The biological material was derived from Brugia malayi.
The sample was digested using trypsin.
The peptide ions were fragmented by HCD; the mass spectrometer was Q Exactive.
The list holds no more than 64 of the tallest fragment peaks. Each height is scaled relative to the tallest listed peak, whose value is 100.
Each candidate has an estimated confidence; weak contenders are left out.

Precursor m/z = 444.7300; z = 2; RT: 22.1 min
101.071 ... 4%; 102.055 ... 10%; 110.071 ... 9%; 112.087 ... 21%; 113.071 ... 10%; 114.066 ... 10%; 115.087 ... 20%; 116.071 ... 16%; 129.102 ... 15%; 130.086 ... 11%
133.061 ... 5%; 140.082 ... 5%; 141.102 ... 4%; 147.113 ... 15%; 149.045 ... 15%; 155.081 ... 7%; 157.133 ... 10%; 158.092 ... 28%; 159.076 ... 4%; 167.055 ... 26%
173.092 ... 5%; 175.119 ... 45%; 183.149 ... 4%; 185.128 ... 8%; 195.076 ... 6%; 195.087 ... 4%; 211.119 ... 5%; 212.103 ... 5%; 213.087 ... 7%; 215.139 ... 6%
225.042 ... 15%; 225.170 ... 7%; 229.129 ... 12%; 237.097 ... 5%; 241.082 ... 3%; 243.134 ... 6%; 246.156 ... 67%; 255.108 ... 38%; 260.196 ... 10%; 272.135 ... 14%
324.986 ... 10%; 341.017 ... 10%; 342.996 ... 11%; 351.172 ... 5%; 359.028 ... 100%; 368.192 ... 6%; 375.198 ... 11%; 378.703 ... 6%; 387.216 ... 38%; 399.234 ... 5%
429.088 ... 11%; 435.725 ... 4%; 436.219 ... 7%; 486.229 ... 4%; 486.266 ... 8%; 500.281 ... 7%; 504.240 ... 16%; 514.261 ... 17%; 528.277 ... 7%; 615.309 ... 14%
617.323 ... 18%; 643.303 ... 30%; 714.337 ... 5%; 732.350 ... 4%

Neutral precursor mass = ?
Neutral mass = 2 × (m/z − 1.00728) = 887.445 Da.

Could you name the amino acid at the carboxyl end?
Residue: arginine (R).

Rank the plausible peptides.
DRLEEAR [90%]

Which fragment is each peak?
102.055 (E immonium), 112.087 (R-NH3 immonium), 158.092 (y(1)-NH3), 175.119 (y(1)), 215.139 (internal LE-CO), 229.129 (y(2)-NH3), 243.134 (internal LE), 246.156 (y(2)), 255.108 (b(2)-NH3), 272.135 (b(2)), 368.192 (b(3)-NH3), 375.198 (y(3)), 378.703 (y(6)-NH3^2), 387.216 (y(6)^2), 399.234 (internal RLE), 435.725 (parent-H2O^2), 436.219 (parent-NH3^2), 486.229 (y(4)-H2O), 486.266 (a(4)), 504.240 (y(4)), 514.261 (b(4)), 528.277 (internal RLEE), 615.309 (a(5)), 617.323 (y(5)), 643.303 (b(5)), 714.337 (b(6))

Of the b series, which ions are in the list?
b2, b4, b5 and b6.